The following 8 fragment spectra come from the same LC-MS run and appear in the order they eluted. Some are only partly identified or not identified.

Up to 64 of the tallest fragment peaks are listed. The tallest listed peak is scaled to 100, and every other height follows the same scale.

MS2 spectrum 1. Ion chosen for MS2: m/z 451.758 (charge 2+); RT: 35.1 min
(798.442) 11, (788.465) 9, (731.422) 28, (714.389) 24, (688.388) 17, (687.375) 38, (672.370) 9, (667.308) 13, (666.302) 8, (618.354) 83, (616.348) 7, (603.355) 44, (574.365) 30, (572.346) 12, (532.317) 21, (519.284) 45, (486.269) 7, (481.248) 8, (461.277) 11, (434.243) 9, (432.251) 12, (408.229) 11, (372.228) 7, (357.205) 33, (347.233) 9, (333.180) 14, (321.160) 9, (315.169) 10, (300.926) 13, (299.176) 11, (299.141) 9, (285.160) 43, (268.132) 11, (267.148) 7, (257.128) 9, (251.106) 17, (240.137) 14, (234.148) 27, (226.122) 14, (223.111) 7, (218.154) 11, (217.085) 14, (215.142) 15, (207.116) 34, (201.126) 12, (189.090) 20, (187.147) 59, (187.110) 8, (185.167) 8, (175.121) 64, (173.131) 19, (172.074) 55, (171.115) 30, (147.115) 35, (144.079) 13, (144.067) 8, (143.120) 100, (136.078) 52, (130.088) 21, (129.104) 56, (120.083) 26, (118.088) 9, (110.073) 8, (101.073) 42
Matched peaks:
147.115: y1 +K
218.154: y2 +A
333.180: y3 +S(fo)
432.251: y4 +V
519.284: y5 +S
618.354: y6 +V
788.465: y8 +GI
172.074: b2 +NG
285.160: b3 +I
129.104: y1-H2O
130.088: y1-NH3
201.126: y2-NH3
315.169: y3-H2O
267.148: b3-H2O
268.132: b3-NH3
144.079: a2
Possible identities:
1. NGIVSVS(fo)AK | 90%
Elemental formula: C38H67N11O14
Calculated monoisotopic mass: 901.4869 Da

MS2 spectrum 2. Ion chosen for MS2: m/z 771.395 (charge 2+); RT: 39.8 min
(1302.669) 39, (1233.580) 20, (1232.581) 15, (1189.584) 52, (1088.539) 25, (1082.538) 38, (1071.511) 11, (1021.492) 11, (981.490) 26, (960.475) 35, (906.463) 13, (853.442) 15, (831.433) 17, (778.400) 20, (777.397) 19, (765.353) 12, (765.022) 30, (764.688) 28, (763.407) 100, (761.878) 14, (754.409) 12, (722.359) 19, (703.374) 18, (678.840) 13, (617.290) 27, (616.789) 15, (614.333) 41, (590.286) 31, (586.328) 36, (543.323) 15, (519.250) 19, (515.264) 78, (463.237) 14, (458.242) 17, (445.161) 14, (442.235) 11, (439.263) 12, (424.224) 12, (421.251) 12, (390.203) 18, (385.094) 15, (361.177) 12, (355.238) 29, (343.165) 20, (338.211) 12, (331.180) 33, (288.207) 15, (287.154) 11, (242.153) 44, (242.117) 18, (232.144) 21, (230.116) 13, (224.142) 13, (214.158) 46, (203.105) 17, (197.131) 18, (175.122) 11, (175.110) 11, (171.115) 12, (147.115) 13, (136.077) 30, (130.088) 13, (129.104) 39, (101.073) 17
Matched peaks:
147.115: y1 +K
463.237: y3 +NW(ox)
981.490: y8
1082.538: y9 +T
203.105: b2 +TT
361.177: b4 +GT
129.104: y1-H2O
130.088: y1-NH3
331.180: y2-H2O
242.117: b3-H2O
343.165: b4-H2O
442.235: b5-H2O
175.110: a2
136.077: immonium Y
Possible identities:
1. TTGTVTGAYNLNW(ox)K | 40%

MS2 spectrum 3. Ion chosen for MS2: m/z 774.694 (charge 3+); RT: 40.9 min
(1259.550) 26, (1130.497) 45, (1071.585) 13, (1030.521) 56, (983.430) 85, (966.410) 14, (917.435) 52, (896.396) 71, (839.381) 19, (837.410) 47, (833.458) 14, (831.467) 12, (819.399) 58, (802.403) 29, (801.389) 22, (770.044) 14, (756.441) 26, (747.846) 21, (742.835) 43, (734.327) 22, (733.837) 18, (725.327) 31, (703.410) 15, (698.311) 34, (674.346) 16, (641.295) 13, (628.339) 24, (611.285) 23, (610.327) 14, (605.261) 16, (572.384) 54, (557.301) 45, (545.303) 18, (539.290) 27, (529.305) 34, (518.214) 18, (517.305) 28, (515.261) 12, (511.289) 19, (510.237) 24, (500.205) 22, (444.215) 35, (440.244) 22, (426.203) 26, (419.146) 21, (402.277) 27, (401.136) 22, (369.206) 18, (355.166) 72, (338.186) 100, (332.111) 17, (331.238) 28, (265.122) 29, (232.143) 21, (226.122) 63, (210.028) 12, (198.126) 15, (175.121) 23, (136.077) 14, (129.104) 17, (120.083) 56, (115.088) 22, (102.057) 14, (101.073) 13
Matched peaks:
175.121: y1 +R
338.186: y2 +Y
510.237: y4 +GD
611.285: y5 +T
725.327: y6 +N
839.381: y7 +N
896.396: y8 +G
983.430: y9 +S
1130.497: y10 +F
1259.550: y11 +E
742.835: y13++ +PQ
837.410: b7
966.410: y9-NH3
605.261: b5-H2O
819.399: b7-H2O
917.435: b8-NH3
102.057: a1
265.122: a2
198.126: int(PQ-CO)
226.122: int(PQ)
355.166: int(PQE)
101.073: immonium Q
120.083: immonium F
136.077: immonium Y
Possible identities:
1. EYSKDTLPQEFSGNNTGDYR selected as M+1 | 99%
Elemental formula: C99H145N27O38
Calculated monoisotopic mass: 2320.0244 Da

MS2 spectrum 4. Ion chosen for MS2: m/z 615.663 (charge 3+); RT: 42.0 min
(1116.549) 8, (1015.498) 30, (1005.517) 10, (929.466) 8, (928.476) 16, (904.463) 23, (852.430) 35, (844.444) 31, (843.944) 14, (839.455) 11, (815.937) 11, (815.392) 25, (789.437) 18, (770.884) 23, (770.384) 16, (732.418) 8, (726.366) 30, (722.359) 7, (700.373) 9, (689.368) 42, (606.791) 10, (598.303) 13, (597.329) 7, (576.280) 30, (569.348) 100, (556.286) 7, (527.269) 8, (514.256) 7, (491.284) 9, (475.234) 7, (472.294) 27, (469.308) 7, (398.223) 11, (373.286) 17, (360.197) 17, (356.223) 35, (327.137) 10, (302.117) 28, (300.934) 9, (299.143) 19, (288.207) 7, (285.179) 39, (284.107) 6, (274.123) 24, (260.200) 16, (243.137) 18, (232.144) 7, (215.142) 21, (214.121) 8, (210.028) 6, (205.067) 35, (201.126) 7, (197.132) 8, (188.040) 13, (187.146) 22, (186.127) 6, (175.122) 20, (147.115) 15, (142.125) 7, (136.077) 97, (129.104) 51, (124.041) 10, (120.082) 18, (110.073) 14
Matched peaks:
175.122: y1 +R
472.294: y4 +PTV
569.348: y5 +P
285.179: y5++
732.418: y6 +Y
789.437: y7 +G
904.463: y8 +N(deam)
1005.517: y9 +T
398.223: b3 +FIH
527.269: b4 +E
598.303: b5 +A
726.366: b6 +Q
839.455: b7 +I
110.073: immonium H
120.082: immonium F
136.077: immonium Y
Possible identities:
1. FIHEAQITN(deam)GYPPTVR selected as M+1 | 90%
Elemental formula: C84H126N22O25
Calculated monoisotopic mass: 1842.9264 Da

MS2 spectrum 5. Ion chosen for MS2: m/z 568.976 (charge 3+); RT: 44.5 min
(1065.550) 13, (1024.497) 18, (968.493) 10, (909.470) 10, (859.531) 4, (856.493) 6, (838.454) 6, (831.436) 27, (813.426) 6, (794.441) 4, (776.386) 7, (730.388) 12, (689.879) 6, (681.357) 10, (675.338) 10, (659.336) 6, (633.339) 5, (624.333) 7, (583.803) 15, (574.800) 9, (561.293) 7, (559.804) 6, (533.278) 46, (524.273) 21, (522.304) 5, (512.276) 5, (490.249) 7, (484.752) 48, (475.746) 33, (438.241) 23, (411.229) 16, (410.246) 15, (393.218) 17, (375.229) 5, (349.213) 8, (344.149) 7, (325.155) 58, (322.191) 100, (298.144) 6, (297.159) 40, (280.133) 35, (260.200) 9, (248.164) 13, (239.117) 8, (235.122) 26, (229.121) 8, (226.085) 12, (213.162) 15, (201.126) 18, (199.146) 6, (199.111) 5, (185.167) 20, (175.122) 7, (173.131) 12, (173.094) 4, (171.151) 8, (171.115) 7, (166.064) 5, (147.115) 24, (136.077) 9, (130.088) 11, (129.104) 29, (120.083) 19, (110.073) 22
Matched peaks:
147.115: y1 +K
260.200: y2 +L
375.229: y3 +D
490.249: y4 +D
561.293: y5 +A
675.338: y6 +N
776.386: y7 +T
856.493: b8
129.104: y1-H2O
130.088: y1-NH3
Possible identities:
1. KLLGTLDDATNADDLK selected as M+2 | 90%
Elemental formula: C72H123N19O28
Calculated monoisotopic mass: 1701.8785 Da

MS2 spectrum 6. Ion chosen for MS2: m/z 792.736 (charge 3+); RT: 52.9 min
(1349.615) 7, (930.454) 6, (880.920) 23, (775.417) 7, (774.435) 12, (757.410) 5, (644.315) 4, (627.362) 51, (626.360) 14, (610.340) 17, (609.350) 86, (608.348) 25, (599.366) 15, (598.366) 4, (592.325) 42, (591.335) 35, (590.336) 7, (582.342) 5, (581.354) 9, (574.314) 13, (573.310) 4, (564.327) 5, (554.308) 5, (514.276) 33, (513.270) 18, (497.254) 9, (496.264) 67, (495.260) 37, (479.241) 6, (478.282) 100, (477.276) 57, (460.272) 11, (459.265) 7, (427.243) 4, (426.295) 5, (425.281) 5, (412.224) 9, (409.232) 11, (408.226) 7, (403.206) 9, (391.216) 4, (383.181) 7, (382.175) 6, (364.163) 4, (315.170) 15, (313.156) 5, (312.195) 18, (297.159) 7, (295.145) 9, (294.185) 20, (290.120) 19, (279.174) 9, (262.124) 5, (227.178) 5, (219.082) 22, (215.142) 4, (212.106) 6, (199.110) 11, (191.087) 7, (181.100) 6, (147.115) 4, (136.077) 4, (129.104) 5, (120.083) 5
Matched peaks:
147.115: y1 +K
294.185: y2 +F
554.308: y4 +PY
1349.615: y11
880.920: y15++
930.454: y16++ +V
219.082: b2 +M(ox)A
290.120: b3 +A
403.206: b4 +I
129.104: y1-H2O
191.087: a2
262.124: a3
120.083: immonium F
136.077: immonium Y
Possible identities:
1. M(ox)AAILVPSLNPHESDETPYFK selected as M+1 | 90%
Elemental formula: C107H163N25O34S
Calculated monoisotopic mass: 2374.1515 Da

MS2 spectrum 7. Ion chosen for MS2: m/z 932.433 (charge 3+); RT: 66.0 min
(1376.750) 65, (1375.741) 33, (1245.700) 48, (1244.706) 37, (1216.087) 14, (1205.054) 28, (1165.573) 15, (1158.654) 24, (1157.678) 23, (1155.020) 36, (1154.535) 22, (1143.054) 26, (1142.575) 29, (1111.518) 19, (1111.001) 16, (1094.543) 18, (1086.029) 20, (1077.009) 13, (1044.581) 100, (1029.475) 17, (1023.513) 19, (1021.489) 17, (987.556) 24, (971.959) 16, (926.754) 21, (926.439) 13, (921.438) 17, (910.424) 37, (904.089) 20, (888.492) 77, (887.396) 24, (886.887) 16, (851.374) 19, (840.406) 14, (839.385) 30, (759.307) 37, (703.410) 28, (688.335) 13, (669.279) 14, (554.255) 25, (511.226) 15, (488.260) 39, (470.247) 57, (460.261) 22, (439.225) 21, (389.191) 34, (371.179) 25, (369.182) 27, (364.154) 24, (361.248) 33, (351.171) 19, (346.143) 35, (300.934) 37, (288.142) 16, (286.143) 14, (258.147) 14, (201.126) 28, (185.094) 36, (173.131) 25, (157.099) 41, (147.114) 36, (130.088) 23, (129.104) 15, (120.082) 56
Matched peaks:
147.114: y1 +K
439.225: y3 +YE
554.255: y4 +D
669.279: y5 +D
839.385: y7 +GL
910.424: y8 +A
1023.513: y9 +I
1094.543: y10 +A
1165.573: y11 +A
921.438: y17++
971.959: y18++ +T
1029.475: y19++ +D
1111.001: y20++ +Y
1154.535: y21++ +S
1205.054: y22++ +T
185.094: b2 +SP
286.143: b3 +T
129.104: y1-H2O
130.088: y1-NH3
688.335: y13-H2O++
369.182: b4-H2O
157.099: a2
258.147: a3
926.439: precursor-H2O+++
926.754: precursor-NH3+++
Possible identities:
1. SPTTTSYDTPALEDLAAIAGLDDYEK plus a calcium ion in place of two protons (+37.947 Da), site not determined | 90%

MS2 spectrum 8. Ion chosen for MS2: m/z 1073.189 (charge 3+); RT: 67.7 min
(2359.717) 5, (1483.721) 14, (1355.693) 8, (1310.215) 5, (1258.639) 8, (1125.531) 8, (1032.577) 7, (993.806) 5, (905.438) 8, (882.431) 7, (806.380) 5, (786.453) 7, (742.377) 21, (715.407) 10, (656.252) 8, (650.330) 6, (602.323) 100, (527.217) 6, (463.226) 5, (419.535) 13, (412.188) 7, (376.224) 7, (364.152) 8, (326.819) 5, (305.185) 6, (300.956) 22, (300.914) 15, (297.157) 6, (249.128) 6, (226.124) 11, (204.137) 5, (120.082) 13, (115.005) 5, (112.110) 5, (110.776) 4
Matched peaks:
204.137: y2 +GK
305.185: y3 +T
376.224: y4 +A
602.323: y6 +PE
715.407: y7 +I
1258.639: y12
742.377: y14++ +PQ
249.128: b2 +FT
364.152: b3 +D
463.226: b4 +V
905.438: b8
1125.531: b10 +GY
226.124: int(PQ)
412.188: int(PQAD)
527.217: int(PQADD)
120.082: immonium F
Possible identities:
1. FTDVIDDVGYMIDFTPQADDELIPEATGK selected as M+2 | 90%
Elemental formula: C143H215N31O51S
Calculated monoisotopic mass: 3214.4904 Da

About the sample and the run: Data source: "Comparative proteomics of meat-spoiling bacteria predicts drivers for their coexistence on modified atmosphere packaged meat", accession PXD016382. Sample conditions: material: bacterial cells; medium: meat simulation medium; time: exponential growth phase. Proteins were proteolysed with trypsin. Instrument: Q Exactive HF-X, HCD.